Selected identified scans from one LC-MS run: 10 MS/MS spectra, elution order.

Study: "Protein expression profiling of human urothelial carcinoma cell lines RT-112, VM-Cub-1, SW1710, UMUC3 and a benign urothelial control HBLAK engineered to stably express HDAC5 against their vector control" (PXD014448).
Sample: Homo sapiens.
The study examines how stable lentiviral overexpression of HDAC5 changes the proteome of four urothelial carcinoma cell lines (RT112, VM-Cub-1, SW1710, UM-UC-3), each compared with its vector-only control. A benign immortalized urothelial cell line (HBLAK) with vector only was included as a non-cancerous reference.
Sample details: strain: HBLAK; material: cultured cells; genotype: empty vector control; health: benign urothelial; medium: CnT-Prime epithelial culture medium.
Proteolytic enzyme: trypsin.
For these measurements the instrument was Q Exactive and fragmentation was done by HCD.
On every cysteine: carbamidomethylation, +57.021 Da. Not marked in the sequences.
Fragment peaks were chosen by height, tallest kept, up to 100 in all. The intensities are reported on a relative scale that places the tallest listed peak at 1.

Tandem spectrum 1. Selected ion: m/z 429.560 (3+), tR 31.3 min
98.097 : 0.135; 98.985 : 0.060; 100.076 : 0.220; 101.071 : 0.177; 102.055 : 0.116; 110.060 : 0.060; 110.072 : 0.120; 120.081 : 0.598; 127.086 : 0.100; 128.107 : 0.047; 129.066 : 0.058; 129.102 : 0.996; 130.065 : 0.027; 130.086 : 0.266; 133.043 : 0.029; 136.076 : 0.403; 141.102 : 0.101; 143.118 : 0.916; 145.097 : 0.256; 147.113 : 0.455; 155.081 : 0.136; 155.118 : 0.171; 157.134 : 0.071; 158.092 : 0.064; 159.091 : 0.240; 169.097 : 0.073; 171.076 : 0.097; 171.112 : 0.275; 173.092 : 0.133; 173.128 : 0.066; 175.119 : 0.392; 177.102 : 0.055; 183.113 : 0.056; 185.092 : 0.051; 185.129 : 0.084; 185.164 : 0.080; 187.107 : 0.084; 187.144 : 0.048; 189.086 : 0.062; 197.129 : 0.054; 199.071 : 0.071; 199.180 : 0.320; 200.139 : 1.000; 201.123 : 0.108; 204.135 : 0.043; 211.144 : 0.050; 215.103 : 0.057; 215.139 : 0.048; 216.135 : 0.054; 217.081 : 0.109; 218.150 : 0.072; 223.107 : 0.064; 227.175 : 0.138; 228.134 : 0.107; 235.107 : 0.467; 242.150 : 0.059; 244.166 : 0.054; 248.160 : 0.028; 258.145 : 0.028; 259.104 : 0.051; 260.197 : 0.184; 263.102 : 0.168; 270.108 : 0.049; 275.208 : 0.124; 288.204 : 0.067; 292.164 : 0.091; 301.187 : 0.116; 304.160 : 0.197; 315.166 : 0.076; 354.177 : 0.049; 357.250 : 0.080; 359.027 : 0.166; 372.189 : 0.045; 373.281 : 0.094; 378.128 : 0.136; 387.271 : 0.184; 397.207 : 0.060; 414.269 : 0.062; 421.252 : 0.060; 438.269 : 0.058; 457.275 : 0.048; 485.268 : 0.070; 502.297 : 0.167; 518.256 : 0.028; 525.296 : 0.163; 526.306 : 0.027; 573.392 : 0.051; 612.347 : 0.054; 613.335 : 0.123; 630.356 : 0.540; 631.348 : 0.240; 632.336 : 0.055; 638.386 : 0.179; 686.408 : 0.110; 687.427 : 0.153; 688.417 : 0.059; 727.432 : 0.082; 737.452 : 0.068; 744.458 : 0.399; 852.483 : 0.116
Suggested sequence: ATDFDVLSYKK
Chance of being right: 0.99
Modified residues: none
Assignments: 129.102 y1-H2O; 120.081 imm(F); 147.113 y1; 136.076 imm(Y); 130.086 y1-NH3; 145.097 a2; 638.386 y5; 525.296 y4; 155.081 b2-H2O; 378.128 internal DFD; 173.092 b2; 275.208 y2; 852.483 y7; 737.452 y6; 438.269 y3; 270.108 b3-H2O
Probable second peptide in the scan: LGNSLLLK/2 at m/z 429.28, with 171.112 b2; 260.197 y2; 372.189 b4; 373.281 y3; 485.268 b5; 573.392 y5; 744.458 y7

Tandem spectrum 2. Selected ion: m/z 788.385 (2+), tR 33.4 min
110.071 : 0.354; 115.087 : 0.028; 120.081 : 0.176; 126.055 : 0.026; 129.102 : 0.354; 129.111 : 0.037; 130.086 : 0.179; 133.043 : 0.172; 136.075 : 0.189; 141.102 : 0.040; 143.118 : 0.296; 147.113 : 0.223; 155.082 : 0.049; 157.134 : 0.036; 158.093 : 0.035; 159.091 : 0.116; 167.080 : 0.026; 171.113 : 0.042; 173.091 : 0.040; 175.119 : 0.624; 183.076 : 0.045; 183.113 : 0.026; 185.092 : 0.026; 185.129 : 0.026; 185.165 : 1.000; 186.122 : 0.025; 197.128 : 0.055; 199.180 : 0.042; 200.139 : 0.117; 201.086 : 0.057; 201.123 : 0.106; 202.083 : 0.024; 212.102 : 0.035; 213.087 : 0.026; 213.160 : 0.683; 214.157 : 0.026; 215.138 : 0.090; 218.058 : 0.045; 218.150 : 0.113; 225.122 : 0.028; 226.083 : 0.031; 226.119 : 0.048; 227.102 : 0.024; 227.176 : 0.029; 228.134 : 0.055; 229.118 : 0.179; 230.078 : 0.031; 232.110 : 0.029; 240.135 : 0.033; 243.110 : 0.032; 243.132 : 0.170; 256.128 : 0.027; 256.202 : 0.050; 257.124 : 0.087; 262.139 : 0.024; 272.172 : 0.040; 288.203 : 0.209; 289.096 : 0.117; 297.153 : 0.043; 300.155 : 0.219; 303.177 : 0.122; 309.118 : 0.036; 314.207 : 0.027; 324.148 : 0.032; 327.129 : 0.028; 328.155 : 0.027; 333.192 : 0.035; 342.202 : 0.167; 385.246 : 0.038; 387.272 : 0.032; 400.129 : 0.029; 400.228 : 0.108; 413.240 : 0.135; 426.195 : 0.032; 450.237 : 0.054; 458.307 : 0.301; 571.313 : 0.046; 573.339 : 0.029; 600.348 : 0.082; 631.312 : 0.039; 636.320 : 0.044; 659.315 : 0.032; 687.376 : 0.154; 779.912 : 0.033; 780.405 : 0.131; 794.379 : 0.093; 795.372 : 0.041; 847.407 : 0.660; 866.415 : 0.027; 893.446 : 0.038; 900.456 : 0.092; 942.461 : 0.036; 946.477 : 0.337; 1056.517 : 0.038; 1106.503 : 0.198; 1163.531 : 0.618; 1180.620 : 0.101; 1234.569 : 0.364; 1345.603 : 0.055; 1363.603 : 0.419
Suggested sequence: IVEAGCVCNDAVIR
Chance of being right: 0.99
Modified residues: only the fixed ones
Assignments: 185.165 a2; 213.160 b2; 847.407 y7; 175.119 y1; 1163.531 y10; 1363.603 y12; 1234.569 y11; 946.477 y8; 458.307 y4; 143.118 internal AV-CO; 300.155 internal VEA; 288.203 y2; 1106.503 y9; 229.118 internal VE; 133.043 imm(C(cam)); 342.202 b3; 687.376 y6; 413.240 b4; 289.096 internal AGC; 201.123 internal VE-CO; 201.086 internal EA; 1345.603 y12-H2O; 183.076 internal EA-H2O; 218.058 internal GC; 171.113 internal AV; 173.091 internal EA-CO; 385.246 a4; 158.093 y1-NH3; 387.272 y3; 230.078 internal ND; 573.339 y5; 314.207 a3; 202.083 internal ND-CO

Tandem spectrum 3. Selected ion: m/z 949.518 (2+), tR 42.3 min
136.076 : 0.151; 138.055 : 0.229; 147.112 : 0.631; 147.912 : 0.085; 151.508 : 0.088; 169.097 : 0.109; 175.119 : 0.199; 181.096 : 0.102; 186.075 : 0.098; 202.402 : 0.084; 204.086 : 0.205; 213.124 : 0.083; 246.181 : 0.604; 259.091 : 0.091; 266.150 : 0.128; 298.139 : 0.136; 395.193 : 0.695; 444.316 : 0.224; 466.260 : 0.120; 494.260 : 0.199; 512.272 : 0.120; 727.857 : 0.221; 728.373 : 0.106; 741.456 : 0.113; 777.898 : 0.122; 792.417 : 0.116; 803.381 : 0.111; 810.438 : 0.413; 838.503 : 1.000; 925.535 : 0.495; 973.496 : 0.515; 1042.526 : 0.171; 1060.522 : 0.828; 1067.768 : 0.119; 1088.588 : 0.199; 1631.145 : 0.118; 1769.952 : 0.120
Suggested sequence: KLEEGGPVYSPPAEVVVK
Chance of being right: 0.90
Modified residues: none
Assignments: 838.503 y8; 1060.522 b10; 395.193 internal PPAE; 147.112 y1; 246.181 y2; 973.496 b9; 925.535 y9; 810.438 b8; 444.316 y4; 727.857 b14++; 494.260 internal PPAEV; 1088.588 y10; 1042.526 b10-H2O; 136.076 imm(Y); 298.139 internal PAE; 266.150 internal PPA; 1769.952 y17; 792.417 b8-H2O; 741.456 y7; 169.097 internal PA; 259.091 internal EE

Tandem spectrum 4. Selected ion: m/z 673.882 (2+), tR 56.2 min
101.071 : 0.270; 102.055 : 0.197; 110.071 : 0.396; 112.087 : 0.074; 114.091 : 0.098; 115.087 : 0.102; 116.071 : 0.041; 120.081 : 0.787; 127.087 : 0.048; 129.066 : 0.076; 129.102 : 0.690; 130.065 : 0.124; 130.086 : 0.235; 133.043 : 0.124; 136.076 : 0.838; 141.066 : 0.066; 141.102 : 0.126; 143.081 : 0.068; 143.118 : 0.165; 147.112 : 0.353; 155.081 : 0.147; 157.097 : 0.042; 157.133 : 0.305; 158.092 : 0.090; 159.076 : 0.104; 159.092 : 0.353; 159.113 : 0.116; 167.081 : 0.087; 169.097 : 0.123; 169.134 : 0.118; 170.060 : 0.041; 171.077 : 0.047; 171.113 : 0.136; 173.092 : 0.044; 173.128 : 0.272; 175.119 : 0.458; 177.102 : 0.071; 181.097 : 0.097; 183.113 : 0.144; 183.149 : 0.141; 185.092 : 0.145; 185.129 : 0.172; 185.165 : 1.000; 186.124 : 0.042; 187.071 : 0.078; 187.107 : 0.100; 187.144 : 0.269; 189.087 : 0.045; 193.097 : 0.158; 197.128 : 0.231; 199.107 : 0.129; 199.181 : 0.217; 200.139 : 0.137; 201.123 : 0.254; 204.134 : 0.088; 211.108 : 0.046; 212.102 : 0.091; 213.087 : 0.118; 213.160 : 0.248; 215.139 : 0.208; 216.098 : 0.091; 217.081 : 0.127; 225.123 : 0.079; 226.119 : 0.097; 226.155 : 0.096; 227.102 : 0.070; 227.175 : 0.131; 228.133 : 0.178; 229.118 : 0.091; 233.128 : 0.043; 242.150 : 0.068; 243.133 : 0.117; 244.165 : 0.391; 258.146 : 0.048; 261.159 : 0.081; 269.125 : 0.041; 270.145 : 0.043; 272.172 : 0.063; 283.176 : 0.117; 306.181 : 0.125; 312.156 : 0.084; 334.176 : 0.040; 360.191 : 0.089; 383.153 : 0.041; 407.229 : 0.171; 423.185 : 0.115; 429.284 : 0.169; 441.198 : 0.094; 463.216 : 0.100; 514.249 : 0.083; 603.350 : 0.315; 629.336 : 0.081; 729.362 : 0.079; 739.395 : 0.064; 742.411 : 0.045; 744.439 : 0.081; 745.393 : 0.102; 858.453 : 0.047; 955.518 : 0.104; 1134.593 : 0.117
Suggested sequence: VIDTTTLPVYPK
Chance of being right: 0.90
Modified residues: none
Assignments: 185.165 a2; 136.076 imm(Y); 129.102 y1-H2O; 244.165 y2; 147.112 y1; 603.350 y5; 213.160 b2; 130.086 y1-NH3; 407.229 y3; 1134.593 y10; 226.155 y2-H2O; 360.191 internal PVY

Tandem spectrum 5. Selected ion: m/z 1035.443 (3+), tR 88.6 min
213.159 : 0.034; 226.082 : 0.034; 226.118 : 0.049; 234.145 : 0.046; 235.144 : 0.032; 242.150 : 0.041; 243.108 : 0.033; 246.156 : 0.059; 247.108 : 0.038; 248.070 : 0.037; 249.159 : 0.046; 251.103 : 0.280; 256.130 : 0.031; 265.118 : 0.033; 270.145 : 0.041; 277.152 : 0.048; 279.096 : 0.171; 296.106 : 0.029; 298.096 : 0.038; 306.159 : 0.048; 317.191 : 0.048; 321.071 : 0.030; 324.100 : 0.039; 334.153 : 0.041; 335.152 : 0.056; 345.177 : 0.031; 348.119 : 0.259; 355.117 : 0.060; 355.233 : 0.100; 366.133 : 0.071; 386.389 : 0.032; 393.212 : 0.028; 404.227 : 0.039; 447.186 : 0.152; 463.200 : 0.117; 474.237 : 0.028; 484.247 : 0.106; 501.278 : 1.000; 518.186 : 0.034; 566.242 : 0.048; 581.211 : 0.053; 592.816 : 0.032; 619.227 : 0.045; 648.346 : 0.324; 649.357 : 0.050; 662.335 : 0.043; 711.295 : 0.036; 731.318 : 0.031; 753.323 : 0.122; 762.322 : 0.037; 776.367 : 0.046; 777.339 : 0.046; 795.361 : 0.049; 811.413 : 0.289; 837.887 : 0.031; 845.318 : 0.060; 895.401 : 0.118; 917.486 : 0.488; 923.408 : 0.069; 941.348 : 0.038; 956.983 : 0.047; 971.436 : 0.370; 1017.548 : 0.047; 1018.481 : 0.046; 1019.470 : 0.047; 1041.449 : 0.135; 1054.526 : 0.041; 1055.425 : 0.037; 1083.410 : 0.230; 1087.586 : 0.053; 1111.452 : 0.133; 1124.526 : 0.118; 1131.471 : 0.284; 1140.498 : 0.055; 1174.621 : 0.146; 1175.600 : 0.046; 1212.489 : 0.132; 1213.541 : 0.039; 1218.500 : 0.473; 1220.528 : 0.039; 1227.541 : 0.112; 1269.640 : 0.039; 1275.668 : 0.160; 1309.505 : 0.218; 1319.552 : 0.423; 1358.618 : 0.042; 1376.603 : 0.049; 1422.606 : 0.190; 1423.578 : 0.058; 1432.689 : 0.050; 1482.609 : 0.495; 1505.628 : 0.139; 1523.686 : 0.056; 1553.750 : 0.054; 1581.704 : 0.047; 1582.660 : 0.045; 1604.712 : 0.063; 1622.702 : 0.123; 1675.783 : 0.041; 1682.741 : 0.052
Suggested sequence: DYSVTYGHCPEITVYTSCCYFPSAAR
Chance of being right: 0.99
Modified residues: only the fixed ones
Assignments: 501.278 y5; 1482.609 y12; 1218.500 y10; 1319.552 y11; 971.436 y8; 648.346 y6; 811.413 y7; 1131.471 y9; 251.103 a2; 348.119 b3-H2O; 1083.410 b9; 1309.505 b11; 1422.606 b12; 279.096 b2; 447.186 b4-H2O; 1505.628 b13-H2O; 1622.702 b14; 753.323 b13-H2O++; 484.247 y5-NH3; 366.133 b3; 1604.712 b14-H2O; 355.117 internal GHC; 246.156 y2; 1682.741 y14; 566.242 b5; 317.191 y3; 1581.704 y13; 324.100 internal CY; 404.227 y4; 298.096 internal HC; 247.108 internal TY-H2O; 1055.425 a9; 762.322 b13++; 248.070 internal SC; 711.295 b6-H2O; 265.118 internal TY; 256.130 internal PSA; 296.106 internal CY-CO

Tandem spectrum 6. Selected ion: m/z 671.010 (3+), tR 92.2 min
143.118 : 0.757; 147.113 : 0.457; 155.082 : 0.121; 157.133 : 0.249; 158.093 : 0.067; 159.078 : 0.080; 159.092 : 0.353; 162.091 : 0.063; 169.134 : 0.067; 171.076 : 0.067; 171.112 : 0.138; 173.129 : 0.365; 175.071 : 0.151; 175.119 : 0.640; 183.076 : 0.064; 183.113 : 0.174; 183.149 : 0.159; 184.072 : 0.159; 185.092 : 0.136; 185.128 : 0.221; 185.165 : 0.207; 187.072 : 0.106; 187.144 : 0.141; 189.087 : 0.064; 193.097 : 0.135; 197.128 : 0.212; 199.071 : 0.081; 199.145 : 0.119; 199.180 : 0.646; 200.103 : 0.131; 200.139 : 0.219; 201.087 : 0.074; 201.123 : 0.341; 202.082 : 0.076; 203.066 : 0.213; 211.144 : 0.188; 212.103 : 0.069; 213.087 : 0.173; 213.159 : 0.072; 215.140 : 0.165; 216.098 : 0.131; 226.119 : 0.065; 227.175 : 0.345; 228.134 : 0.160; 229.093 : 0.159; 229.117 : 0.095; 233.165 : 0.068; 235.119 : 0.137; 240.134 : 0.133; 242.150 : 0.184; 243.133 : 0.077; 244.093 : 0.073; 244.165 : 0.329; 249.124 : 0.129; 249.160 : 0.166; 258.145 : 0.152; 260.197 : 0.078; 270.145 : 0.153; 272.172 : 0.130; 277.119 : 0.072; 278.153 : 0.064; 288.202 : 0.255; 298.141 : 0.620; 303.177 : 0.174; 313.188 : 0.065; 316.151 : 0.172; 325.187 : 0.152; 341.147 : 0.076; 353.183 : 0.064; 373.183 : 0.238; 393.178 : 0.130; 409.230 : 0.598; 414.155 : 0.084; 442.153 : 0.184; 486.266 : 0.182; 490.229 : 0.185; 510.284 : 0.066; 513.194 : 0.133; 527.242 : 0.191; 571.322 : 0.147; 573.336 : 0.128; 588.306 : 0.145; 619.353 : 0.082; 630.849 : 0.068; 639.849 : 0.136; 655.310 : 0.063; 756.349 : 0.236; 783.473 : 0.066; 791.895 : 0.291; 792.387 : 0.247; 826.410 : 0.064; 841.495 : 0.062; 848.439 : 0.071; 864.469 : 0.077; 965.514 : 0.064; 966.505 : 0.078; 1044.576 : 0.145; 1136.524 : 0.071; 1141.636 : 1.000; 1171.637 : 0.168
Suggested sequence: DSLLSGCHPGFGPLGVELR
Chance of being right: 0.99
Modified residues: only the fixed ones
Assignments: 1141.636 y11; 175.119 y1; 298.141 b3-H2O; 791.895 y15++; 288.202 y2; 203.066 b2; 442.153 internal SGCH; 316.151 b3; 258.145 internal LSG; 325.187 internal GPLG; 175.071 a2; 571.322 y11++; 1044.576 y10; 639.849 y12++; 240.134 internal LSG-H2O; 573.336 y5; 848.439 y16++; 630.849 y12-H2O++; 158.093 y1-NH3; 783.473 y7

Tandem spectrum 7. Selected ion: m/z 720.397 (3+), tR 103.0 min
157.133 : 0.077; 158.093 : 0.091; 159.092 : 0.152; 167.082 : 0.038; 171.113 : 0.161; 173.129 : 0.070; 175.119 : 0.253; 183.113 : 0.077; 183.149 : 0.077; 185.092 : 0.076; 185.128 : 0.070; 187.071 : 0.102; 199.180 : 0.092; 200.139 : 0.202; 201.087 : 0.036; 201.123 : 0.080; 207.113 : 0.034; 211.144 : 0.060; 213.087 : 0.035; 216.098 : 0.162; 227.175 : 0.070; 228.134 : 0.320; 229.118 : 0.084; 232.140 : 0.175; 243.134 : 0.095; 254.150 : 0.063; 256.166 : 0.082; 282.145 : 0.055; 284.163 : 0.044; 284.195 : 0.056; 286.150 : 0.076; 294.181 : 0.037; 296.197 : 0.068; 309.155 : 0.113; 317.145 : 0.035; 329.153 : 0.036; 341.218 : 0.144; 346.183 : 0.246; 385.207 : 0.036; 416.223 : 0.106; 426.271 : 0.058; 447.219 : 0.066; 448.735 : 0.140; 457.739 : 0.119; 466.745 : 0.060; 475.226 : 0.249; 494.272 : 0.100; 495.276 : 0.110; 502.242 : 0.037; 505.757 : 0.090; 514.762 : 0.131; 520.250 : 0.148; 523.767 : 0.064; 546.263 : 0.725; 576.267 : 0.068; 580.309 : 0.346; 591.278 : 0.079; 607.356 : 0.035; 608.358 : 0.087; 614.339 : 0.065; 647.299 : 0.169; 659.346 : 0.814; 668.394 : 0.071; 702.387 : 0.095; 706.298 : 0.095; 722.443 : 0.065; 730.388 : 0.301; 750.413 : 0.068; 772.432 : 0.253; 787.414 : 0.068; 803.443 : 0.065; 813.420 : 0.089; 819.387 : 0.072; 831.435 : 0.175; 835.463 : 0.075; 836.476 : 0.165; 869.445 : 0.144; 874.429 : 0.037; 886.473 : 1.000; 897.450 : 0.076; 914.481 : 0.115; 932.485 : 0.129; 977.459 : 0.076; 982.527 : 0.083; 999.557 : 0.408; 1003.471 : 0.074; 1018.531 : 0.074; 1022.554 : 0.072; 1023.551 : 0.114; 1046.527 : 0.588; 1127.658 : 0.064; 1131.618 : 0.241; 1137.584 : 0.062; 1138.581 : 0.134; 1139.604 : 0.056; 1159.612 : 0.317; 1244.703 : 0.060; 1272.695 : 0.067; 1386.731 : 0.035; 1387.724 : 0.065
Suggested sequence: ERFSPLTTNLINLLAENGR as its M+1 isotope
Chance of being right: 0.90
Modified residues: none
Assignments: 886.473 y8; 659.346 y6; 546.263 y5; 1046.527 b9; 999.557 y9; 580.309 b10++; 228.134 internal NL; 1159.612 b10; 730.388 b6; 772.432 y7; 175.119 y1; 475.226 y4; 346.183 y3; 1131.618 a10; 200.139 internal NL-CO; 232.140 y2; 831.435 b7; 216.098 internal TN; 520.250 b4; 341.218 internal NLI; 869.445 y8-NH3; 514.762 b9-H2O++; 932.485 b8; 457.739 b8-H2O++; 309.155 b5++; 416.223 b7++; 199.180 internal LI-CO; 158.093 y1-NH3; 813.420 b7-H2O; 982.527 y9-NH3; 183.149 internal PL-CO; 157.133 internal LA-CO; 185.092 internal SP; 286.150 b2; 1018.531 a9; 227.175 internal LI; 185.128 internal LA; 750.413 b13++; 1272.695 b11; 803.443 a7; 1387.724 b12 M+1; 523.767 b9++; 1244.703 a11; 211.144 internal PL; 466.745 b8++; 167.082 internal SP-H2O; 502.242 b4-H2O; 201.087 internal AE; 329.153 y3-NH3; 1386.731 b12; 317.145 internal TTN

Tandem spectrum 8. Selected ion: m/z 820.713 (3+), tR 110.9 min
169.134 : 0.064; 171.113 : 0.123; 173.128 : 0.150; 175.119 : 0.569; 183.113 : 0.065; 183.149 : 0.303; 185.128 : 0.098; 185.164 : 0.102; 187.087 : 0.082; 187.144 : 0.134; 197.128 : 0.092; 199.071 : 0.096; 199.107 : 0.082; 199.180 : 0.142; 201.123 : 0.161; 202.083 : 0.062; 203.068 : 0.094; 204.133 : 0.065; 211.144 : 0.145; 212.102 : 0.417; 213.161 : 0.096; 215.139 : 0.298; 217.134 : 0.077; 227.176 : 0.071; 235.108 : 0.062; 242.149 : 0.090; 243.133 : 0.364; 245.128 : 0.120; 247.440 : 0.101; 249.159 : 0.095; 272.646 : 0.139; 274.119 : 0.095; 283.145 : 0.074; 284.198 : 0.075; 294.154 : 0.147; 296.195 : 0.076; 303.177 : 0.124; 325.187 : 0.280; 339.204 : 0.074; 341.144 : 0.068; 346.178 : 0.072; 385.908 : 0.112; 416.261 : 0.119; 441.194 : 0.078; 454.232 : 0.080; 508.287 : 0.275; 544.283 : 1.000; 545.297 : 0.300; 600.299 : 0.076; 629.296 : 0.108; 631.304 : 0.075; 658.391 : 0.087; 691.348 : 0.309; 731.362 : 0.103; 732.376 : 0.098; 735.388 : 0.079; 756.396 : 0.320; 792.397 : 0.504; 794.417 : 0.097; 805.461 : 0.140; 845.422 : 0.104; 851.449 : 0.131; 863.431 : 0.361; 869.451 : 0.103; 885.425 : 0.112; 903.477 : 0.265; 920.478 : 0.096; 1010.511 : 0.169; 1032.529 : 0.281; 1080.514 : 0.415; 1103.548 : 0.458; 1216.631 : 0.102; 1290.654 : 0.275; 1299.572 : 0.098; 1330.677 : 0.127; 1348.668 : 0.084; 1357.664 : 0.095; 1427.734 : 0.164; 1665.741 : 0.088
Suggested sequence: LELEDEGVYICEFATFPTGNR
Chance of being right: 0.90
Modified residues: only the fixed ones
Assignments: 544.283 y5; 175.119 y1; 792.397 y7; 243.133 b2; 863.431 y8; 691.348 y6; 215.139 a2; 1010.511 y9; 272.646 y5++; 885.425 b8; 845.422 y8-H2O; 1299.572 y11; 600.299 b5; 346.178 y3

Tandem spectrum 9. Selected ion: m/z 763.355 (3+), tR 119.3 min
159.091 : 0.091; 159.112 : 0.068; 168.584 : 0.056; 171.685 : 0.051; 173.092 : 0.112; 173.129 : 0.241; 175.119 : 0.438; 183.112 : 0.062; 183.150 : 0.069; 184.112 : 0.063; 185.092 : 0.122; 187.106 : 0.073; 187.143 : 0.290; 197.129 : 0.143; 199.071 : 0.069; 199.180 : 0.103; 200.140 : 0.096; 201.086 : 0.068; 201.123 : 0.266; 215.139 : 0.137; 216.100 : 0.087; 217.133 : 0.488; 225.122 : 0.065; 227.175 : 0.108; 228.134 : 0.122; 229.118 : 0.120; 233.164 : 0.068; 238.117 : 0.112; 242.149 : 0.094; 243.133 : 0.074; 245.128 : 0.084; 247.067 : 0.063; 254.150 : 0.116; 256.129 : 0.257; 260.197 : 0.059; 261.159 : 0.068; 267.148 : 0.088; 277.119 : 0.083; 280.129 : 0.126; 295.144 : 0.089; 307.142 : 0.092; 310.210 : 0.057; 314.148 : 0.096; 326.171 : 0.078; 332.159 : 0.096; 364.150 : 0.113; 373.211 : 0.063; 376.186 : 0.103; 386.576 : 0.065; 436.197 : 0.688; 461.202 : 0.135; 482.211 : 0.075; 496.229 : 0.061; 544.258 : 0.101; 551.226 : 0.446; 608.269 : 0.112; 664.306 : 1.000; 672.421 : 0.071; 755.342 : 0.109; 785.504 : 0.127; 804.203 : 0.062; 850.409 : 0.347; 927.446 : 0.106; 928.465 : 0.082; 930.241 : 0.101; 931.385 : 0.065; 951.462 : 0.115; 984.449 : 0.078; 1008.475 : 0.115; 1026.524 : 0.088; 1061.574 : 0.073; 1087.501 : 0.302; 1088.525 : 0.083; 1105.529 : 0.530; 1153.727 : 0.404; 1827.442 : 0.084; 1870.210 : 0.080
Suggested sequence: EAPFSEFFLDPGTSVLDTCR
Chance of being right: 0.90
Modified residues: only the fixed ones
Assignments: 664.306 y5; 436.197 y3; 1105.529 y10; 551.226 y4; 175.119 y1; 850.409 y7; 256.129 internal PGT; 461.202 internal PFSE; 280.129 b3-H2O; 951.462 y8; 1008.475 y9; 364.150 internal FSE; 608.269 internal PFSEF; 173.092 a2; 238.117 internal PGT-H2O; 755.342 internal PFSEFF; 376.186 internal FLD; 544.258 y10-H2O++; 332.159 internal PFS; 314.148 internal PFS-H2O; 326.171 internal LDP; 201.086 b2; 496.229 y9-NH3++

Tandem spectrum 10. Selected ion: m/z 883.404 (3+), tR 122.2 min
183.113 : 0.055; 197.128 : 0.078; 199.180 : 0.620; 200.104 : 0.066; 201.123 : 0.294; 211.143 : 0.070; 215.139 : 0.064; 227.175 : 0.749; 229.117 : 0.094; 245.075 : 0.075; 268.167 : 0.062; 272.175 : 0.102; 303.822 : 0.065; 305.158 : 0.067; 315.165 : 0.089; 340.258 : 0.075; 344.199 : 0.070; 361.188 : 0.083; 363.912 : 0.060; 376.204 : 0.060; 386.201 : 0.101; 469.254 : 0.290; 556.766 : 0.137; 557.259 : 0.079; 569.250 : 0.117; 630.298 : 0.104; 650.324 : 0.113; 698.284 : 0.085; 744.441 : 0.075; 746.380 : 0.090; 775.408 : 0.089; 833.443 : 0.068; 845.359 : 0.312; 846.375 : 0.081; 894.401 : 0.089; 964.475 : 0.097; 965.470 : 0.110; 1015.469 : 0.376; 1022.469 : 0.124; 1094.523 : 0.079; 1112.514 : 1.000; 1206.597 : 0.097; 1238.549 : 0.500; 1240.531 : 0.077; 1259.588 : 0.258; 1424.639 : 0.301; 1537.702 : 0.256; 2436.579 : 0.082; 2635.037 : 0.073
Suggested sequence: SLNAFNVGDDCPVFPGLFEFCSR
Chance of being right: 0.90
Modified residues: only the fixed ones
Assignments: 1112.514 y9; 1015.469 y8; 845.359 y6; 201.123 b2; 1259.588 y10; 556.766 y9++; 569.250 y4; 630.298 y10++; 386.201 b4; 746.380 b7; 315.165 b3; 698.284 y5; 361.188 internal FNV; 1094.523 y9-H2O; 344.199 internal PVF; 268.167 internal PGL; 183.113 b2-H2O